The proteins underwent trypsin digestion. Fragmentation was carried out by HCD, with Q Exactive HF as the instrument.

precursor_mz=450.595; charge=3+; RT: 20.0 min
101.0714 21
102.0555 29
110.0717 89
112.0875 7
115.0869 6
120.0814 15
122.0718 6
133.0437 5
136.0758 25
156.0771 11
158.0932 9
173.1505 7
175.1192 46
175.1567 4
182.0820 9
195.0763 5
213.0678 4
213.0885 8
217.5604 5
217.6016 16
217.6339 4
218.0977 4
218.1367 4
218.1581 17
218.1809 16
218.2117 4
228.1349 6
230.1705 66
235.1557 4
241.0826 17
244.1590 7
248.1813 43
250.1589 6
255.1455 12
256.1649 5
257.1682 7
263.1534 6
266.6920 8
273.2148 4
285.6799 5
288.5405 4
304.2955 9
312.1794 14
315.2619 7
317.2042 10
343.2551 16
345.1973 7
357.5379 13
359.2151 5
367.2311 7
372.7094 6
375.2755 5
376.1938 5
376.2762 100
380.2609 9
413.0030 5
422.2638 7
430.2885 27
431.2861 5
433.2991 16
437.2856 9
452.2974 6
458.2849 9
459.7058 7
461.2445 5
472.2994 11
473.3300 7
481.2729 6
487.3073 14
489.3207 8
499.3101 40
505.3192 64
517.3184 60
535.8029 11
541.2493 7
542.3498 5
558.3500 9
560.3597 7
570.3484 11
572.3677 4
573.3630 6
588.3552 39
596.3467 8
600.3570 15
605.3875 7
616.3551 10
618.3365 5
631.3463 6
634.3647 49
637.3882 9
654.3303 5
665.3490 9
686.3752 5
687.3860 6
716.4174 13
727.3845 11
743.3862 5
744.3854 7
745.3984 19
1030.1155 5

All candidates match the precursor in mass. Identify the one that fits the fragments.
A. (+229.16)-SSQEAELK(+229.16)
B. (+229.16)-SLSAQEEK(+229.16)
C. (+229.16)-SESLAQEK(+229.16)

Pick B, (+229.16)-SLSAQEEK(+229.16). Ion matches (b and y): 2 for A, 8 for B and 3 for C.

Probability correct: 99%
Annotated peaks: 376.2762 is y1 | 505.3192 is y2 | 634.3647 is y3 | 345.1973 is y7^3 | 317.2042 is b1 | 430.2885 is b2 | 517.3184 is b3 | 588.3552 is b4 | 716.4174 is b5 | 487.3073 is y2-H2O | 244.1590 is y2-H2O^2 | 616.3551 is y3-H2O | 745.3984 is y4-NH3 | 372.7094 is y4-H2O^2 | 499.3101 is b3-H2O | 570.3484 is b4-H2O | 489.3207 is a3 | 560.3597 is a4 | 101.0714 is immonium Q | 102.0555 is immonium E | 230.1705 is intact tag